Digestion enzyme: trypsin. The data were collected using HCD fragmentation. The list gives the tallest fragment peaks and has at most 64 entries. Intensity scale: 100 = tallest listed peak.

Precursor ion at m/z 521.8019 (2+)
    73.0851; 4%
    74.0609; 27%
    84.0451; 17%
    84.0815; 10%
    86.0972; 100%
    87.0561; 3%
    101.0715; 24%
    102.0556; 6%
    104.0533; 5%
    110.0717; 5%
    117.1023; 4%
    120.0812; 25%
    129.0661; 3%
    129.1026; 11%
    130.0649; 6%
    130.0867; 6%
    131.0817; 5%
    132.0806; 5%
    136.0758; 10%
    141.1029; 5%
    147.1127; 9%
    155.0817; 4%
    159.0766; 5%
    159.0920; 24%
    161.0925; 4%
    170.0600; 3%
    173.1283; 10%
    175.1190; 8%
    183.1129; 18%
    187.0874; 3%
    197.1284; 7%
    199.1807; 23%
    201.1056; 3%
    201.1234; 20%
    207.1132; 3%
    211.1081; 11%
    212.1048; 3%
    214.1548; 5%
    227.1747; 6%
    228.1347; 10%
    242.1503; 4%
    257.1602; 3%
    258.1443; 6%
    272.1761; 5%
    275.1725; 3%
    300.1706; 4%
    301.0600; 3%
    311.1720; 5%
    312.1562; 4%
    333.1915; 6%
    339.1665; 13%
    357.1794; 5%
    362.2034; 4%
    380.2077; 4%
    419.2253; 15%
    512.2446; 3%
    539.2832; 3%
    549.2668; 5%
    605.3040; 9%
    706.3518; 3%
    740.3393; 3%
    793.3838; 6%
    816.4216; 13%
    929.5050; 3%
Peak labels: 84.0451: immonium E-H2O; 84.0815: immonium K-NH3; 86.0972: immonium L/I; 102.0556: immonium E; 129.1026: y1-H2O; 130.0867: y1-NH3; 147.1127: y1; 159.0920: immonium W; 199.1807: a2; 227.1747: b2; 333.1915: y2; 380.2077: y6++; 549.2668: y4; 816.4216: y7; 929.5050: y8
First choice: LLGPLSEWK, 0.99
Formula: C50H79N11O13
Mass error: +3.2 ppm
Bonds covered: 6 of 8
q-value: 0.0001
Observed mass: 1041.589 Da
Probably mixed in: EVQLSLTSTWGSQK, charge 3, m/z 521.94; its peaks: 275.1725: y2; 362.2034: y3; 419.2253: y4; 605.3040: y5; 706.3518: y6; 793.3838: y7